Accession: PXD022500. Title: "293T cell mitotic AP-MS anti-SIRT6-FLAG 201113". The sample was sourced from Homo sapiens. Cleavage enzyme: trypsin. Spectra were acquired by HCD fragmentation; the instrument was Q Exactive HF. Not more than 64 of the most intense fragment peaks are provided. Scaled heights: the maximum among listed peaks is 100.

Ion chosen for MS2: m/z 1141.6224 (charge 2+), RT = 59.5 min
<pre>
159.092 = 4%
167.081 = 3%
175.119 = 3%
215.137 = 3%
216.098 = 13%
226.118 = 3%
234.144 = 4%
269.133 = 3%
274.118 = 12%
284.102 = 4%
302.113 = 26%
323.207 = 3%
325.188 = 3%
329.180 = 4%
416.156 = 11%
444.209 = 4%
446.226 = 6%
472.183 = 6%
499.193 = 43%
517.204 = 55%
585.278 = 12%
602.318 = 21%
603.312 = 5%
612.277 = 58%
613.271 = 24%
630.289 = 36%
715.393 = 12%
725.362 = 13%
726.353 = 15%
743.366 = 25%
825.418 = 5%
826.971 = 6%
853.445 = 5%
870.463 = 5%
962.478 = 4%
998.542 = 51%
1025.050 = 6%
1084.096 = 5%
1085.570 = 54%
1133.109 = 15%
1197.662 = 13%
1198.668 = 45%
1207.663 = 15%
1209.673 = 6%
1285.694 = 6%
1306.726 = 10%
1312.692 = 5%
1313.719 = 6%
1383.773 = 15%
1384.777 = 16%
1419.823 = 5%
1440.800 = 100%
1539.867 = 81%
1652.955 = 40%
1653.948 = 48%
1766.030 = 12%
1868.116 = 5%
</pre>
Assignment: DWNTLIVGK(cam)LSPWIRPDSK - probable, 90%
Mods: carbamidomethylation on K9
Molecular formula: C105H164N28O29
Calculated monoisotopic mass: 2281.2219 Da
Matched intensity: 85%
Cleavages seen: 14 of 18
Neutral mass: 2281.230 Da
Stretches of unproven order: P12-I14, P16-D17, S18-K19
Matched peaks: {"y(12)": 1440.800, "y(13)": 1539.867, "b(5)-18": 612.277, "b(4)": 517.204, "y(9)": 1085.570, "y(8)": 998.542, "y(14) M+1": 1653.948, "y(10)": 1198.668, "b(4)-18": 499.193, "y(14)": 1652.955, "b(5)": 630.289, "b(2)": 302.113, "b(6)": 743.366, "y(5)": 602.318, "y(11) M+1": 1384.777, "b(6)-17": 726.353, "prec-17^2+": 1133.109, "y(11)": 1383.773, "b(10)": 1197.662, "b(6)-18": 725.362, "internal NT": 216.098, "a(2)": 274.118, "y(15)": 1766.030, "b(3)": 416.156, "b(17)^2+": 1025.050, "y(14)^2+": 826.971, "y(4)": 446.226, "b(7)-17": 825.418, "y(18)^2+": 1084.096, "b(2)-18": 284.102, "imm W": 159.092, "internal NTL": 329.180, "y(2)": 234.144, "internal TL": 215.137}